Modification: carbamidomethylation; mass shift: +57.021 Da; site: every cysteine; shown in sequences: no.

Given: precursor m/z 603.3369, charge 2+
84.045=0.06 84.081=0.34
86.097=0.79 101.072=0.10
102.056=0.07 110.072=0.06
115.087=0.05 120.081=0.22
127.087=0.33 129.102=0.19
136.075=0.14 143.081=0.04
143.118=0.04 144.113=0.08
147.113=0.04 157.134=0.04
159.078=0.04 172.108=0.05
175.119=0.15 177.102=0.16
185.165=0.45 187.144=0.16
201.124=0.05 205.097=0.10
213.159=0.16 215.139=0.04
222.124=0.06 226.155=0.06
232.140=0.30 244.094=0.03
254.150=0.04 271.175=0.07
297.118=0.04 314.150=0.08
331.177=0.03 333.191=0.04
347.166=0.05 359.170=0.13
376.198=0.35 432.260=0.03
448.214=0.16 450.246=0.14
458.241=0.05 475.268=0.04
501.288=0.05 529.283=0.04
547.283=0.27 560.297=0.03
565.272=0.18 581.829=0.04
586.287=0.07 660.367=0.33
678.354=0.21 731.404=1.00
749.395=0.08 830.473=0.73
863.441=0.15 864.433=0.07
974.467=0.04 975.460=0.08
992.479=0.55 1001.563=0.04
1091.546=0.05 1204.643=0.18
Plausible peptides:
* GFK[+43.0058]VALVTDGR (90%)
Monoisotopic mass: 1204.6564 Da
Error: +2.3 ppm
Taxon: Pseudomonas aeruginosa
Residues the ladder does not order: G1-F2
Peak labels: 731.404 = y7; 86.097 = imm(L/I); 830.473 = y8; 185.165 = internal-LV-CO; 376.198 = b3; 660.367 = y6; 232.140 = y2; 547.283 = y5; 120.081 = imm(F); 177.102 = a2; 213.159 = internal-LV; 448.214 = y4; 175.119 = y1; 359.170 = b3-NH3; 205.097 = b2; 271.175 = internal-K[+43.0058]V; 458.241 = b4-NH3; 347.166 = y3; 501.288 = y9++; 201.124 = internal-VT; 475.268 = b4; 1001.563 = y9

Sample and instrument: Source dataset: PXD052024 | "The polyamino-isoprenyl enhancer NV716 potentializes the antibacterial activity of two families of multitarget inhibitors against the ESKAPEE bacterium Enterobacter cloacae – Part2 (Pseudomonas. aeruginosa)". Sampled organism(s): Pseudomonas aeruginosa BWHPSA046. The sample: strain: PAO1; material: total cell lysate; extract: streptavidin enrichment of desthiobiotin-clicked proteins. Cleavage enzyme: trypsin. Spectra from Q Exactive Plus. Processing: isotope clusters collapsed and converted to charge 1; other peaks left as measured.